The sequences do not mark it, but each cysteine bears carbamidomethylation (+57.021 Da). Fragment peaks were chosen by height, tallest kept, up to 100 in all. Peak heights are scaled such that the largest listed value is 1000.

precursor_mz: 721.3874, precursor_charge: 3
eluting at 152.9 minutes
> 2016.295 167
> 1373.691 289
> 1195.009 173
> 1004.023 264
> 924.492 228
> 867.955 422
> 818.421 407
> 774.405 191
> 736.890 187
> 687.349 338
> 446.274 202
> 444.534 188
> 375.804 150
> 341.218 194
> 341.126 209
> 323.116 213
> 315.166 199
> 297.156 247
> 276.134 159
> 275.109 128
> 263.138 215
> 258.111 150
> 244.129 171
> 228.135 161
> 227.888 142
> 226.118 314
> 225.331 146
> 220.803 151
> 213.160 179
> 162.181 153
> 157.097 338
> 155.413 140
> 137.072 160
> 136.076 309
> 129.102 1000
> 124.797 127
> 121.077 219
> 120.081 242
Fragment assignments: y4 446.274 | y7 774.405 | y13 1373.691 | y13++ 687.349 | y14++ 736.890 | y15++ 818.421 | y16++ 867.955 | y17++ 924.492 | b2 157.097 | b3 244.129 | b4 315.166 | b3-H2O 226.118 | b4-H2O 297.156 | a2 129.102 | int. IV 213.160 | int. DAA 258.111 | int. VY 263.138 | Y immonium 136.076
ID: GVSAIVYVVDAADKDNVAISR (0.90)
Elemental formula: C94H156N26O32
Theoretical neutral mass: 2161.1379 Da
Precursor error: +1.1 ppm
From protein: Uncharacterized protein (LOC112278039, A9RFQ6)
Location: 87-107
Protein's organism: Physcomitrium patens
Order taken from the database: G1-V2, V9-K14, D15-V17, A18-R21

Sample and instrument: Material from Physcomitrium patens was analysed. 15N metabolic labelling of protonema, mill homogenisation, SDS extraction, FASP tryptic digestion; nanoLC C18 50 cm gradient on Q Exactive Plus, positive mode, top-12 HCD data-dependent acquisition. Experimental condition: material: protonema; treatment: high light; time: 1 h; mixed genotypes: wild type background (plastid roGFP2 sensor line) and gr1 knockout. The digestion used trypsin. Spectra were acquired by HCD fragmentation.